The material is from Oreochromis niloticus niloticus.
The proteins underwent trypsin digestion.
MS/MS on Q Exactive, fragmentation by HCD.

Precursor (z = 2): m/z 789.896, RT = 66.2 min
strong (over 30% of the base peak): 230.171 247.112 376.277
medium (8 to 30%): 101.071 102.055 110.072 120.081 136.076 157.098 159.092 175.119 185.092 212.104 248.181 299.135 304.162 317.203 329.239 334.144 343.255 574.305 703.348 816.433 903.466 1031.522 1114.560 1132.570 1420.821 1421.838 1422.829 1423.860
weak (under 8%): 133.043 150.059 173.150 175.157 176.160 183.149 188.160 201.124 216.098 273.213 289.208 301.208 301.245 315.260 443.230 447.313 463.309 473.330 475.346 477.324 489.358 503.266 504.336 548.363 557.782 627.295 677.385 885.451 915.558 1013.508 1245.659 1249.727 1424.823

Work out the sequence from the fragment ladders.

The neutral mass of the precursor (m/z 789.896, 2+) is 1577.777 Da.

In the y series, reading runs from the C-terminus and begins at water plus a proton (19.018):
y1 150.059: +131.041 = M
y2 247.112: +97.053 = P
y3 334.144: +87.032 = S
From the final y ion to the whole peptide (MH+): 1244.64 = an open gap

Starting from a proton (1.007), the b series reads from the N-terminus:
b1 301.208: +300.201 = A with the terminal +229.16
b? 574.305: +273.097 = a gap (could be C(+57.02) + L/I, or S + W, in either order)
b? 703.348: +129.043 = E
b? 816.433: +113.085 = L/I
b? 903.466: +87.033 = S
b? 1031.522: +128.056 = Q
b? 1132.570: +101.048 = T
b? 1245.659: +113.089 = L/I
Spacing between the final b ion and MH+ minus water: 315.12 = a gap (could be E + W, in either order)

These singly charged ions give only part of the sequence: [TMT6plex]-A<gap 273.097>ELSQTLSPM. I and L are not distinguished.

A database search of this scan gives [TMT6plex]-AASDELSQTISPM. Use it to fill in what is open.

273.097: ASD, 273.096 by calculation
Total: 1577.781 Da calculated, 1577.777 Da from the precursor.

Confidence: very strong
Fragment matches: 150.06 y1 +M; 247.11 y2 +P; 334.14 y3 +S; 301.21 b1 +[TMT6plex]-A; 574.31 b4 +ASD; 703.35 b5 +E; 816.43 b6 +L; 903.47 b7 +S; 1031.52 b8 +Q; 1132.57 b9 +T; 1245.66 b10 +I; 885.45 b7-18; 1013.51 b8-18; 1114.56 b9-18; 273.21 a1; 101.07 Q immonium; 102.06 E immonium; 230.17 whole tag